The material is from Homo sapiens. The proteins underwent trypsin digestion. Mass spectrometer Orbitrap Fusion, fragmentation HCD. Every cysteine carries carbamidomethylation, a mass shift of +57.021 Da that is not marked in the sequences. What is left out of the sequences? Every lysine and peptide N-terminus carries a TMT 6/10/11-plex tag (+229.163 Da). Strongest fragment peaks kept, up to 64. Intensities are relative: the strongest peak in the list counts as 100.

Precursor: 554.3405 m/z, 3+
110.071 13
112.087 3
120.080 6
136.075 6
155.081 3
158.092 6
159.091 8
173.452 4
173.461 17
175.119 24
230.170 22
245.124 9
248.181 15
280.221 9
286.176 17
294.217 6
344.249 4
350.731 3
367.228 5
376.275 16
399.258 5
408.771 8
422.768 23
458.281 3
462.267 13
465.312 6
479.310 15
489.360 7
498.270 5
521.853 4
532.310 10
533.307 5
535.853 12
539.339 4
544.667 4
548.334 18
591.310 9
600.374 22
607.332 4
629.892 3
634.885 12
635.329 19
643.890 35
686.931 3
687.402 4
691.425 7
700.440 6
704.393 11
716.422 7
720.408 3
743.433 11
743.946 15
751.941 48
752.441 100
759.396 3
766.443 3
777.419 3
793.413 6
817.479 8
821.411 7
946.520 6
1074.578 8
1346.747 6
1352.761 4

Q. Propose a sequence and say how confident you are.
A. KQELIESISR (high)

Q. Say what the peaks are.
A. 112.087 [R-NH3 immonium], 158.092 [y1-NH3], 175.119 [y1], 230.170 [tag ion], 245.124 [y2-NH3], 294.217 [b1++], 422.768 [b3++], 462.267 [y4], 479.310 [b4++], 535.853 [b5++], 548.334 [precursor-H2O+++], 591.310 [y5], 600.374 [b6++], 634.885 [b7-H2O++], 643.890 [b7++], 691.425 [b8-H2O++], 704.393 [y6], 743.946 [b9++], 817.479 [y7], 946.520 [y8], 1074.578 [y9]

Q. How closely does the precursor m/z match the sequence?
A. The computed m/z is 554.3381; the error is therefore +4.3 ppm.